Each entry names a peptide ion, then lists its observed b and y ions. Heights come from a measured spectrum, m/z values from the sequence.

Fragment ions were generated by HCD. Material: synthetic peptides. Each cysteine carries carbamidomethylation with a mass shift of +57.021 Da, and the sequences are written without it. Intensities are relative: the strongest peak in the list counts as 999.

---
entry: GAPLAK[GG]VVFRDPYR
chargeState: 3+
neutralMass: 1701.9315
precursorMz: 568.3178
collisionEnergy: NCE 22
mzs: [129.07,435.24,526.29,647.36,682.88,683.39,739.42,787.94]
intensities: [105,105,999,158,316,210,210,631]
assignment: ["b2","y3","y8++","y9++","y10++","b12++","y11++","y12++"]

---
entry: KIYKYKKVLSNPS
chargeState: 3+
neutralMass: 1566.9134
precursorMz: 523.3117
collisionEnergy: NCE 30
mzs: [203.10,242.19,317.15,405.25,412.76,526.34,533.34,582.88,626.39,663.87,683.42,696.41,720.42,824.50]
intensities: [999,30,10,30,10,20,20,70,110,30,719,10,30,10]
assignment: ["y2","b2","y3","b3","b6++","b8++","b4","b9++","b10++","y11++","b11++","b5","y12++","b6"]

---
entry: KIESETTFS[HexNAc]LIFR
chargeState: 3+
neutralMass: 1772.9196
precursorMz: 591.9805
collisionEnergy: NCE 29
mzs: [175.12,242.19,274.68,322.19,371.23,435.27,548.36,587.30,789.40,936.47,985.54]
intensities: [333,721,166,333,777,999,277,277,333,333,610]
assignment: ["y1","b2","y4++","y2","b3","y3","y4","b5","b7","b8","y6"]

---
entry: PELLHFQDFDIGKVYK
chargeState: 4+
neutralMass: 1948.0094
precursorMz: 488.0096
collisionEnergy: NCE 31
mzs: [147.11,227.10,269.17,295.67,297.68,310.18,340.19,354.23,369.20,409.24,411.74,433.23,453.27,453.90,485.27,490.75,499.59,542.79,547.29,564.28,574.98,590.33,594.36,601.64,606.82,617.99,621.79,680.35,706.85,707.45,737.40,748.88,805.42,822.47,969.54,980.48,1084.57,1242.58]
intensities: [202,274,36,178,166,285,214,690,48,238,36,131,119,36,95,678,119,83,48,71,131,226,892,24,71,131,999,143,24,178,83,119,59,166,48,71,71,83]
assignment: ["y1","b2","y4++","b5++","y5++","y2","b3","y6++","b6++","y3","y7++","b7++","b4","y11+++","y8++","b8++","y12+++","y9++","b14+++","b9++","y14+++","b5","y5","b15+++","y10++","y15+++","b10++","y11++","b12++","y6","b6","y12++","y13++","y7","y8","b8","y9","b10"]

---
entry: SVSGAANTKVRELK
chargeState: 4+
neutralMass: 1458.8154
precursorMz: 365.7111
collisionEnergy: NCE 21
mzs: [147.11,187.11,260.20,353.55,377.23,386.76,396.23,425.25,437.28,458.27,494.30,529.82,545.34,565.34,593.85,637.36,644.41,873.55]
intensities: [30,230,60,20,120,20,150,999,60,10,120,380,10,549,529,40,20,10]
assignment: ["y1","b2","y2","y9+++","y10+++","y6++","y11+++","y12+++","y7++","y13+++","y8++","y9++","y4","y10++","y11++","y12++","y5","y7"]

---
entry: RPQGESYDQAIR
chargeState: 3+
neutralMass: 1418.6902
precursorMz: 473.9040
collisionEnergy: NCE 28
mzs: [175.12,244.15,254.16,288.20,301.67,328.16,359.24,382.22,383.20,409.69,439.24,467.21,487.30,566.75,568.28,602.33,655.32,765.39,818.38,852.42,933.41]
intensities: [200,20,240,200,60,50,460,190,50,110,90,60,559,20,340,999,609,130,200,90,110]
assignment: ["y1","y4++","b2","y2","y5++","b6++","y3","b3","y6++","b7++","b4","b8++","y4","b10++","b5","y5","b6","y6","b7","y7","b8"]

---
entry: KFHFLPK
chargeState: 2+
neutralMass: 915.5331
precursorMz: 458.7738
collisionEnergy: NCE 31
mzs: [147.11,244.17,276.17,321.19,337.19,357.25,385.72,394.73,413.23,504.32,560.30,641.38,673.38,770.43,788.45]
intensities: [285,999,102,143,41,143,41,82,102,143,122,306,367,20,836]
assignment: ["y1","y2","b2","y5++","b5++","y3","b6++","y6++","b3","y4","b4","y5","b5","b6","y6"]

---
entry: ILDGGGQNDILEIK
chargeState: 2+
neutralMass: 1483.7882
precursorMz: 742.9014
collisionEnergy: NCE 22
mzs: [147.11,227.18,260.20,342.20,389.24,399.22,502.32,615.41,629.82,641.33,686.36,730.43,844.48,870.40,972.54,983.48,1029.56,1086.58,1096.56,1143.60,1225.61,1258.63,1338.69]
intensities: [384,845,461,384,384,77,307,77,999,77,615,77,230,77,77,154,230,154,77,384,154,999,154]
assignment: ["y1","b2","y2","b3","y3","b4","y4","y5","y12++","b7","y13++","y6","y7","b9","y8","b10","y9","y10","b11","y11","b12","y12","b13"]

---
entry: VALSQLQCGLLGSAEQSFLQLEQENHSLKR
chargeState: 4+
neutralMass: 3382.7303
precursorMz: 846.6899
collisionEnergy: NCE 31
mzs: [171.11,175.12,284.20,303.21,371.23,416.30,499.29,503.33,570.79,612.37,627.33,640.39,691.36,740.43,747.90,754.43,772.06,821.44,864.96,883.47,900.46,928.98,957.48,993.51,1011.53,1029.02,1070.57,1072.54,1101.05,1140.58,1157.59,1183.65,1214.14,1242.65,1253.66,1322.66,1381.72,1494.80,1728.90]
intensities: [143,102,71,41,41,41,71,71,31,82,61,31,102,71,143,61,10,153,357,82,71,275,285,357,92,214,245,255,999,143,336,31,31,61,102,51,92,51,10]
assignment: ["b2","y1","b3","y2","b4","y3","b5","y4","y9++","b6","y10++","y5","y11++","b7","y12++","y6","y20+++","y13++","y14++","y7","b8","y15++","b9","y16++","y8","y17++","b10","y18++","y19++","y9","y20++","b11","y21++","y22++","y10","y23++","y11","y12","y14"]

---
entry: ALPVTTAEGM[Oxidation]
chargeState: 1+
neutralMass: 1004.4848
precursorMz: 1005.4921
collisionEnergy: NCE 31
mzs: [166.05,185.13,223.07,282.18,352.12,423.15,482.30,524.20,583.34,625.25,654.38,783.42,821.37]
intensities: [220,90,639,380,230,360,150,420,110,330,80,130,999]
assignment: ["y1","b2","y2","b3","y3","y4","b5","y5","b6","y6","b7","b8","y8"]